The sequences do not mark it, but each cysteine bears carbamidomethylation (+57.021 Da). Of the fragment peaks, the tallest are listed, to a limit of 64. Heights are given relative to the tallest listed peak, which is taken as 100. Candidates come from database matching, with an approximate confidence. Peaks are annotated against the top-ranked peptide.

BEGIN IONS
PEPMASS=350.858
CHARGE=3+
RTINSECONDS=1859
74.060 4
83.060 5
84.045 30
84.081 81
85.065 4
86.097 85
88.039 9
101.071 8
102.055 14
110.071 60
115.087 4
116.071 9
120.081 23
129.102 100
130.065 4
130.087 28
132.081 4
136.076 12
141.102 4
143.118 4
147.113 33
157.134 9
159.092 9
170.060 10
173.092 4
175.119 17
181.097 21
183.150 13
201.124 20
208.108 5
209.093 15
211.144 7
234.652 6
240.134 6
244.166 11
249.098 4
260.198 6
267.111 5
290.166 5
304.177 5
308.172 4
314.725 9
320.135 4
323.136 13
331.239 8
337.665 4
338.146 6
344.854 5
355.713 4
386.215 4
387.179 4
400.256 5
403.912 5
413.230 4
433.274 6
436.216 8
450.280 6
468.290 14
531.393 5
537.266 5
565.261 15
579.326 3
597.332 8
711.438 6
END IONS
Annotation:
147.11 → y1+ +K
74.06 → y1++
260.20 → y2+ +L
331.24 → y3+ +A
468.29 → y4+ +H
234.65 → y4++
597.33 → y5+ +E
355.71 → y6++ +L
413.23 → y7++ +D
308.17 → y8+++ +P
129.10 → y1-H2O+
130.09 → y1-NH3+
450.28 → y4-H2O+
579.33 → y5-H2O+
290.17 → y5-H2O++
208.11 → b2-H2O+
209.09 → b2-NH3+
323.14 → b3-H2O+
436.22 → b4-H2O+
565.26 → b5-H2O+
387.18 → b7-H2O++
101.07 → a1+
344.85 → parent-H2O+++
320.14 → internal-EHA-H2O
338.15 → internal-EHA
84.05 → immonium E-H2O
84.08 → immonium K-NH3
86.10 → immonium L/I
88.04 → immonium D
102.06 → immonium E
110.07 → immonium H
Rank 1: QPDLEHALK
Reliability: 99%
Share of listed intensity explained: 69%; Bonds covered: 8 of 8; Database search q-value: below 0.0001

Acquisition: Protease: trypsin. The peptides were measured on Q Exactive.